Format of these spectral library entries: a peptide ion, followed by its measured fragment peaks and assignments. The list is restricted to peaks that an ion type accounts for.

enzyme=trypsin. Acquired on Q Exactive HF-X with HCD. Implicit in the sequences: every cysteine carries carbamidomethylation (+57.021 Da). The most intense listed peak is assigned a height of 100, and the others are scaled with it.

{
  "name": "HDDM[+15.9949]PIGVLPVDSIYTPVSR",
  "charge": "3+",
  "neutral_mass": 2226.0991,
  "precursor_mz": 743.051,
  "mz": [136.078, 169.136, 173.131, 175.122, 183.152, 197.131, 201.126, 211.147, 312.160, 363.154, 391.666, 399.193, 441.196, 458.276, 497.744, 512.276, 515.163, 559.328, 608.330, 617.336, 722.393, 782.322, 817.391, 835.479, 853.400, 881.394, 922.511, 930.481, 966.487, 994.480, 1037.541, 1136.611, 1233.663, 1374.652],
  "h": [8, 28, 8, 9, 13, 17, 9, 12, 32, 8, 16, 16, 12, 28, 6, 5, 14, 30, 6, 17, 100, 21, 9, 12, 5, 55, 24, 15, 5, 67, 40, 9, 49, 7],
  "ann": ["imm(Y)", "int. PV-CO", "int. SI-CO", "y1+", "int. PI-CO", "int. PV", "int. SI", "int. PI", "int. PVD", "b6++", "b7++", "int. PVDS", "b8++", "y4+", "b9++", "int. PVDSI", "b4+", "y5+", "y11-H2O++", "y11++", "y6+", "b7+", "b8-CH4SO+", "y7+", "a8+", "b8+", "y8+", "b9-CH4SO+", "a9+", "b9+", "y9+", "y10+", "y11+", "b13-H2O+"]
}
ID confidence: high

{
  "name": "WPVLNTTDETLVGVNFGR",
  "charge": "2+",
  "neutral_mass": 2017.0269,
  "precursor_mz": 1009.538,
  "mz": [159.094, 175.121, 197.131, 215.141, 232.144, 256.148, 284.143, 310.217, 379.214, 383.213, 424.261, 468.304, 493.258, 496.298, 593.317, 610.344, 649.351, 748.423, 861.508, 916.495, 927.476, 962.554, 1000.529, 1001.019, 1091.594, 1206.628, 1307.677, 1408.727, 1522.769, 1635.857, 1734.920],
  "h": [27, 22, 28, 11, 17, 22, 40, 37, 13, 100, 11, 16, 47, 32, 11, 19, 87, 44, 23, 38, 14, 27, 25, 41, 33, 29, 45, 39, 61, 49, 22],
  "ann": ["imm(W)", "y1+", "int. PV", "int. TL", "y2+", "a2+", "b2+", "int. PVL", "y3+", "b3+", "int. PVLN", "a4+", "y4+", "b4+", "b5-NH3+", "b5+", "y6+", "y7+", "y8+", "y17++", "b8+", "y9+", "parent-H2O++", "parent-NH3++", "y10+", "y11+", "y12+", "y13+", "y14+", "y15+", "y16+"]
}
ID confidence: high

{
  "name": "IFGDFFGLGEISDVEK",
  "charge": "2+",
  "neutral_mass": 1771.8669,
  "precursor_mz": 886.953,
  "mz": [120.083, 129.104, 130.088, 147.115, 205.101, 233.168, 258.148, 261.163, 267.151, 276.159, 295.149, 318.186, 320.128, 352.171, 375.229, 433.214, 465.256, 467.199, 490.257, 552.290, 562.271, 577.291, 580.285, 690.376, 699.363, 727.351, 756.382, 766.360, 784.379, 819.419, 830.403, 876.442, 989.525, 1046.550, 1193.620, 1340.692, 1455.711, 1512.741, 1659.807],
  "h": [51, 4, 4, 9, 4, 90, 8, 45, 6, 12, 13, 13, 43, 6, 13, 32, 5, 26, 13, 19, 5, 32, 14, 19, 5, 6, 5, 4, 8, 13, 3, 82, 20, 100, 58, 21, 8, 36, 4],
  "ann": ["imm(F)", "y1-H2O+", "y1-NH3+", "y1+", "int. FG", "a2+", "y2-H2O+", "b2+", "int. FF-CO", "y2+", "int. FF", "b3+", "int. FGD", "int. FFG", "y3+", "b4+", "int. FFGL", "int. FGDF", "y4+", "a5+", "b5-H2O+", "y5+", "b5+", "y6+", "a6+", "b6+", "a7+", "b7-H2O+", "b7+", "y7+", "y15++", "y8+", "y9+", "y10+", "y11+", "y12+", "y13+", "y14+", "y15+"]
}
ID confidence: high

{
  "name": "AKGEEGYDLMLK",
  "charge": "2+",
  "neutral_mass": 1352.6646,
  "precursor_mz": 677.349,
  "mz": [104.055, 129.104, 130.089, 136.078, 147.115, 183.116, 200.142, 260.201, 391.244, 504.329, 641.831, 839.445, 963.458, 1094.489, 1097.527, 1154.553],
  "h": [9, 100, 11, 27, 24, 4, 19, 12, 5, 9, 10, 8, 12, 6, 5, 37],
  "ann": ["imm(M)", "y1-H2O+", "y1-NH3+", "imm(Y)", "y1+", "b2-NH3+", "b2+", "y2+", "y3+", "y4+", "y11++", "y7+", "b9+", "b10+", "y9+", "y10+"]
}
ID confidence: high